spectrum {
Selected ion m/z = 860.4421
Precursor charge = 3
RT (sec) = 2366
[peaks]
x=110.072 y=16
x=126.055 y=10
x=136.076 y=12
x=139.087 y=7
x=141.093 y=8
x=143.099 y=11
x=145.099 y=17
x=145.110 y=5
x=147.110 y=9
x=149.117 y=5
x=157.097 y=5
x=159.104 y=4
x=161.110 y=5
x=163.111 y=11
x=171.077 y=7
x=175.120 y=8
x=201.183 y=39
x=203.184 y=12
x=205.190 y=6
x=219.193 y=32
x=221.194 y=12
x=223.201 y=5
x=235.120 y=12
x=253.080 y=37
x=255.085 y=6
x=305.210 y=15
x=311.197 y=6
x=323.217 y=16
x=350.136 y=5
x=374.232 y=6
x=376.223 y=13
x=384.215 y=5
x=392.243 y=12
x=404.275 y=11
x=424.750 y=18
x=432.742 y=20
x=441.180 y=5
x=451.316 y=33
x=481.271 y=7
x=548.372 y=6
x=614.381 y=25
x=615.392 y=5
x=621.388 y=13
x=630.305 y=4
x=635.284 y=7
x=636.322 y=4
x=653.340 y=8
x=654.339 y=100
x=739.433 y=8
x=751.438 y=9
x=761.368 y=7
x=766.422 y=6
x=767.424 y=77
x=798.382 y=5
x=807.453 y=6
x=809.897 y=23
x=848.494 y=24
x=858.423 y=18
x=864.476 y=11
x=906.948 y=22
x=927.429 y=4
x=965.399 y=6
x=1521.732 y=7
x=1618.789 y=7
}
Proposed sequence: [+304.2054]-SFDIPPPPMDESNPHYK[+304.2054] [99%]
Mods: an iTRAQ 8-plex tag on the N-terminus and an iTRAQ 8-plex tag on K17
Calculated monoisotopic mass: 2578.2987 Da
Intensity explained: 55%
Backbone bonds with an ion: 10 of 16
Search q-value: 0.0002
Taxon: Penaeus vannamei
Precursor neutral mass: 2578.304 Da
Residues the ladder does not order: F2-D3, P8-N13
Fragment ions:
- H immonium, 110.072
- Y immonium, 136.076
- int(PH), 235.120
- cleaved tag, 305.210
- y3²⁺, 376.223
- b1, 392.243
- y4²⁺, 424.750
- int(PPMD), 441.180
- y1, 451.316
- y2, 614.381
- int(PPPPMD), 635.284
- b3-H2O, 636.322
- b3, 654.339
- a4, 739.433
- y3, 751.438
- y10²⁺, 761.368
- b4, 767.424
- y11²⁺, 809.897
- y4, 848.494
- y12²⁺, 858.423
- b5, 864.476
- y13²⁺, 906.948
- y10, 1521.732
- y11, 1618.789

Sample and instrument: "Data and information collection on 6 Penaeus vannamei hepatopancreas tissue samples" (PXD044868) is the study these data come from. The sample is from Penaeus vannamei. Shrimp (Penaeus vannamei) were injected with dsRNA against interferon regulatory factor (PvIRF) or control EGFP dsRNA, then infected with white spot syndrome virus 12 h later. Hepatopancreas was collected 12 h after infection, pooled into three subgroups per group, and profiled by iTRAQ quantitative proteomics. Recorded for this sample: material: hepatopancreas; treatment: white spot syndrome virus infection; time: 12 h post infection. Proteins were digested with trypsin. Data acquired on Q Exactive HF.